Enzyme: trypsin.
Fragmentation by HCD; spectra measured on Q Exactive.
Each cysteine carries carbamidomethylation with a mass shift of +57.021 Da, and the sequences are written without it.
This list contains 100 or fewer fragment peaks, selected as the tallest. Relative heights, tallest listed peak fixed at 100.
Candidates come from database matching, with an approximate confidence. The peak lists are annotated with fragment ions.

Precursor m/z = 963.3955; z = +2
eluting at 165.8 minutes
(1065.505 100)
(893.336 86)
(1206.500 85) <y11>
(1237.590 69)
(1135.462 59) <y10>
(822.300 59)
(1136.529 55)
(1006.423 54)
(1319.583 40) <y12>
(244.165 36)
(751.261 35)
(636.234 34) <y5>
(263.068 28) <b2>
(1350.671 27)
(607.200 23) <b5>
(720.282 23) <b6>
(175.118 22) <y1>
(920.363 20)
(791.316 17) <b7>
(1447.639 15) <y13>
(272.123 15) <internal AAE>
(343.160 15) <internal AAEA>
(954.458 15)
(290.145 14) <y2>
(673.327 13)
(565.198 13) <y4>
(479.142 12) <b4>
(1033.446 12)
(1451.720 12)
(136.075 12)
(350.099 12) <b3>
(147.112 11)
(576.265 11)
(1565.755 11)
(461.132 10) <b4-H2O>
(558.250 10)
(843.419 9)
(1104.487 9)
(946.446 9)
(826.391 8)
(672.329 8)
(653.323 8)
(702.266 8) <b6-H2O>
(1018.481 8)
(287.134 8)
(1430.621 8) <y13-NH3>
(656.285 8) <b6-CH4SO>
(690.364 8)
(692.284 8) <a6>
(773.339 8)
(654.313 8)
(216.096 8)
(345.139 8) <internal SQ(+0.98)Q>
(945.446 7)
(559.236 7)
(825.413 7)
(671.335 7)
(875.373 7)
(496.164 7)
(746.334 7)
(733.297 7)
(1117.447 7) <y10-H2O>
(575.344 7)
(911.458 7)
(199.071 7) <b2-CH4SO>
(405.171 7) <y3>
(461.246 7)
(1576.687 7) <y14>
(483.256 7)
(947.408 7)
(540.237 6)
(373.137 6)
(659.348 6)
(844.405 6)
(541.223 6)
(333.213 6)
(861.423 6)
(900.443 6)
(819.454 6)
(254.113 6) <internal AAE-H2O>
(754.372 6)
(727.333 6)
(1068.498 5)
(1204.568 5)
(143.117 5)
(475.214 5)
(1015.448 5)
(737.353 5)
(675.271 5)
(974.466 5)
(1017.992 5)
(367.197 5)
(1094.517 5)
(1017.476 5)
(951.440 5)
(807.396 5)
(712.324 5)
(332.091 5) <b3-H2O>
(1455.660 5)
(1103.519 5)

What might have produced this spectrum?
M(+15.99)DSQ(+0.98)QLADLAAEACDDR
Confidence: very high, 99%

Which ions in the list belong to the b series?
b2, b3, b4, b5, b6 and b7.